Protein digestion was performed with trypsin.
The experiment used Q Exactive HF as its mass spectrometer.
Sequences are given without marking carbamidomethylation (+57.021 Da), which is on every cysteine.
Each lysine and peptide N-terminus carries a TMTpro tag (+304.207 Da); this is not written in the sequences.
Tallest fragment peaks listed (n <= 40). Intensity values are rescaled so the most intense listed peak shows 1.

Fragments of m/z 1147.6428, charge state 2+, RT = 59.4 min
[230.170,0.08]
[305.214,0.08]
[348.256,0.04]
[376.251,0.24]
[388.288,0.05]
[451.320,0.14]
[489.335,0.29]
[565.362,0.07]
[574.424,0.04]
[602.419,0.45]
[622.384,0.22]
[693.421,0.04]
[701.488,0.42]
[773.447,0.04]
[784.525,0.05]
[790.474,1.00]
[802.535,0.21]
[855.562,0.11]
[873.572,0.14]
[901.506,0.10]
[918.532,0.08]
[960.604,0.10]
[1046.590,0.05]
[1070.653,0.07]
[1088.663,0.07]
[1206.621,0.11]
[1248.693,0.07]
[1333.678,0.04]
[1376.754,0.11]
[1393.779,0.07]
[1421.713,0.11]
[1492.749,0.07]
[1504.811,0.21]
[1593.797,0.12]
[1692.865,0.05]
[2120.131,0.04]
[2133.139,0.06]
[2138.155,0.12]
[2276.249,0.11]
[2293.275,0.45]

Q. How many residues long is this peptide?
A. Number of residues: 16.

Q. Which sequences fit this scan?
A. ALLVTASQCQQPAGNK
Certainty: very strong, 99%
Not ruled out: none close

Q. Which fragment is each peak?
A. 305.214 tag ion; 348.256 a_1; 376.251 b_1; 451.320 y_1; 489.335 b_2; 565.362 y_2; 574.424 a_3; 602.419 b_3; 622.384 y_3; 693.421 y_4; 701.488 b_4; 773.447 y_5-NH3; 784.525 b_5-H2O; 790.474 y_5; 802.535 b_5; 855.562 b_6-H2O; 873.572 b_6; 901.506 y_6-NH3; 918.532 y_6; 960.604 b_7; 1046.590 y_7; 1070.653 b_8-H2O; 1088.663 b_8; 1206.621 y_8; 1248.693 b_9; 1376.754 b_10; 1421.713 y_10; 1492.749 y_11; 1504.811 b_11; 1593.797 y_12; 1692.865 y_13

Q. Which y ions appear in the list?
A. y1, y2, y3, y4, y5, y6, y7, y8, y10, y11, y12 and y13.

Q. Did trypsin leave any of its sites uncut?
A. Missed sites: 0.